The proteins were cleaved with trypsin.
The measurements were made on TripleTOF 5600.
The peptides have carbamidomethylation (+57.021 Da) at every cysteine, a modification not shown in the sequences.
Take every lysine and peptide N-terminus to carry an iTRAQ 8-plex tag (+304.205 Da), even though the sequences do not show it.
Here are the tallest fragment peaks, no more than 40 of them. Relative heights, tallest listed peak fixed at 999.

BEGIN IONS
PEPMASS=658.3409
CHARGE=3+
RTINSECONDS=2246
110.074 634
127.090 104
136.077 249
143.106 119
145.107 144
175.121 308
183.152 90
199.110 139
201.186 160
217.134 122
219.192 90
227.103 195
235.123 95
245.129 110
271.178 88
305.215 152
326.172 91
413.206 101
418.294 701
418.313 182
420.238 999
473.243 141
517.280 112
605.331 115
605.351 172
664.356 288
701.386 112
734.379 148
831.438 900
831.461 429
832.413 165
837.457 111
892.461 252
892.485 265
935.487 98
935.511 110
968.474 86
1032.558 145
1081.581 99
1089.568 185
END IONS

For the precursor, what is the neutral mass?
That works out to 1972.001 Da: (m/z − 1.00728) × 3.

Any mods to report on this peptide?
The answer is no.

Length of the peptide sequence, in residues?
The peptide is 14 residues long.

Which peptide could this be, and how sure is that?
{"DPFLDLHPEVSMLR": "very high, 99%"}

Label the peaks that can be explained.
420.238 b1 | 831.438 y7 | 110.074 imm H | 175.121 y1 | 664.356 b3 | 892.461 b5 | 227.103 int PE | 605.351 y5 | 305.215 whole tag | 734.379 y6 | 245.129 y4-NH3(2+) | 1081.581 y9 | 326.172 int PEV | 271.178 y2-NH3

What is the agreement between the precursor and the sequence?
Calc. m/z 658.3538, error -19.6 ppm.

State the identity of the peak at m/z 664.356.
m/z 664.356 is b3: the first 3 residues (DPF), charge 1+.

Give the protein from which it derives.
Uncharacterized protein (Ahy_A06g028190, A0A445CQH5), residues 70 to 83; number of other genes with the same peptide: 1.